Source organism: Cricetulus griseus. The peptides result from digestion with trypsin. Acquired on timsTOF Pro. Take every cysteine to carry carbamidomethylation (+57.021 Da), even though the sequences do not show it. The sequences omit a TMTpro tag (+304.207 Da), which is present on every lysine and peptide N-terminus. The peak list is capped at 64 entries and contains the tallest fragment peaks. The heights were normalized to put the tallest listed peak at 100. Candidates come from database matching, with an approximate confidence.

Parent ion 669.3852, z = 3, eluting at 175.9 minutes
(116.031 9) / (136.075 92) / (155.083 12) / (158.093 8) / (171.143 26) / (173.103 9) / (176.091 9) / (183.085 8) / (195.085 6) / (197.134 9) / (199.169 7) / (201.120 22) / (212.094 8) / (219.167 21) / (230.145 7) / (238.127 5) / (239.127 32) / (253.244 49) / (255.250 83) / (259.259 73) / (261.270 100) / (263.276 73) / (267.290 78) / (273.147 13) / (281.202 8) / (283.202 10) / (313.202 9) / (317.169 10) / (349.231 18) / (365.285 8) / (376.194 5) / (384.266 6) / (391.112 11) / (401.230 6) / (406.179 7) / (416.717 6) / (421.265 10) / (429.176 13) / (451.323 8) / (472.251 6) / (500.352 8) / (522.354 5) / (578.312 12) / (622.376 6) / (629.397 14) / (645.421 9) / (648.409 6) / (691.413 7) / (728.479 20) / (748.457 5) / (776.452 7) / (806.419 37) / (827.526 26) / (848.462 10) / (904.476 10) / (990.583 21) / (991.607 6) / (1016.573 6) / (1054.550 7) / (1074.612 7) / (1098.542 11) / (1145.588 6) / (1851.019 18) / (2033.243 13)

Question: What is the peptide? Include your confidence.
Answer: SGELDPLYVVEVLLR (almost certain, 99%)

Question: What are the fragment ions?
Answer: Y immonium (136.08) | y1-NH3 (158.09) | y3-NH3 (384.27) | a2 (421.27) | y4 (500.35) | b3 (578.31) | y5 (629.40) | y6 (728.48) | b5 (806.42) | y7 (827.53) | y8 (990.58) | b7 (1016.57)